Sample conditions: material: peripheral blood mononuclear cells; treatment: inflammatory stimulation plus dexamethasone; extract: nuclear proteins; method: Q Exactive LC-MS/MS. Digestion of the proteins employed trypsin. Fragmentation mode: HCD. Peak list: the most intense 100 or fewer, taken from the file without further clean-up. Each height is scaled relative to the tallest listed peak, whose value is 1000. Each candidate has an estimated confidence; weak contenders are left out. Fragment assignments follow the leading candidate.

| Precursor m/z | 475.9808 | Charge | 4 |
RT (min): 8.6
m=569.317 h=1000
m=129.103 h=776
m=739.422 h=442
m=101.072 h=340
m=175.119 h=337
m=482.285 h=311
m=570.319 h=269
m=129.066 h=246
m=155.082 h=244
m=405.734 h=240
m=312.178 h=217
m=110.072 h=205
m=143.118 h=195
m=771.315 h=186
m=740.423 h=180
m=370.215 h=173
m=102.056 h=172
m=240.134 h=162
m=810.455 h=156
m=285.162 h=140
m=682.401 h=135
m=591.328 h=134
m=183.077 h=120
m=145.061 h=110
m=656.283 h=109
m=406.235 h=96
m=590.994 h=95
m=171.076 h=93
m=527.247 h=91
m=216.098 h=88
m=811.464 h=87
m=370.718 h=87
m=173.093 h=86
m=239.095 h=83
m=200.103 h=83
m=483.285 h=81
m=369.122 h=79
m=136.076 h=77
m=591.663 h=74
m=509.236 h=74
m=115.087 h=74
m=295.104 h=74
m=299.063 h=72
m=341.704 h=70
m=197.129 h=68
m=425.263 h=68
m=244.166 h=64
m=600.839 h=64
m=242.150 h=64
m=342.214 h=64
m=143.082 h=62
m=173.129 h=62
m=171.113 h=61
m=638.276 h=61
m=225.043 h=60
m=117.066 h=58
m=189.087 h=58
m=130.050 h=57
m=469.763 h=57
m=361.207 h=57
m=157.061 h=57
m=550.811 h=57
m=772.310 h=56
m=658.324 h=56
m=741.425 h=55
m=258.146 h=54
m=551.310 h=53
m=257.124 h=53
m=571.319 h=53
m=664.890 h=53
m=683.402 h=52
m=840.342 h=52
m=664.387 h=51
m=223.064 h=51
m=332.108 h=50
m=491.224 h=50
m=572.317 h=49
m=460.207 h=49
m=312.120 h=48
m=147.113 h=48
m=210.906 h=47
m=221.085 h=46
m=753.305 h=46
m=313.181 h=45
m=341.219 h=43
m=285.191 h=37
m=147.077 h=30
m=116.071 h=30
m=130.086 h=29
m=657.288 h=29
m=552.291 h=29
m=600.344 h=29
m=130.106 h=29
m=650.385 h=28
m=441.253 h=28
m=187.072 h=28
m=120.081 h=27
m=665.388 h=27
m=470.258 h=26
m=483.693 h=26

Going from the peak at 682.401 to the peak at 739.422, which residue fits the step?
Gap: 57.021 | Match: glycine (G) | Residue mass: 57.021

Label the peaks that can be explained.
  175.119 y1
  312.178 y2
  425.263 y3
  482.285 y4
  569.317 y5
  285.162 y5++
  682.401 y6
  341.704 y6++
  739.422 y7
  370.215 y7++
  810.455 y8
  405.734 y8++
  441.253 y9++
  469.763 y10++
  552.291 y5-NH3
  664.387 y6-H2O
  361.207 y7-H2O++
  183.077 b2-H2O
  312.120 b3-H2O
  527.247 b5-H2O
  656.283 b6-H2O
  771.315 b7-H2O
  102.056 a1
  173.093 a2
  101.072 int GA-CO
  115.087 int AA-CO
  117.066 int SG-CO
  129.066 int GA
  143.082 int AA
  143.118 int GL-CO
  145.061 int SG
  171.113 int GL
  200.103 int GAA
  216.098 int SGA
  240.134 int EK-H2O
  242.150 int AGL
  257.124 int GAAG
  258.146 int EK
  332.108 int SED
  460.207 int KSED
  110.072 immonium H
  313.181 y2 iso1
  370.718 y7++ iso1
  406.235 y8++ iso1
  483.285 y4 iso1
  570.319 y5 iso1
  571.319 y5 iso2
  657.288 b6-H2O iso1
  665.388 y6-H2O iso1
  683.402 y6 iso1
  740.423 y7 iso1
  741.425 y7 iso2
  811.464 y8 iso1

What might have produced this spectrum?
EAEKSEDSSGAAGLSGLHR
Match confidence: 99%

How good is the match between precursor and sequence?
Calculated m/z: 475.9803; error: +1.0 ppm.

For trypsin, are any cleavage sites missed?
Yes, 1: after K4.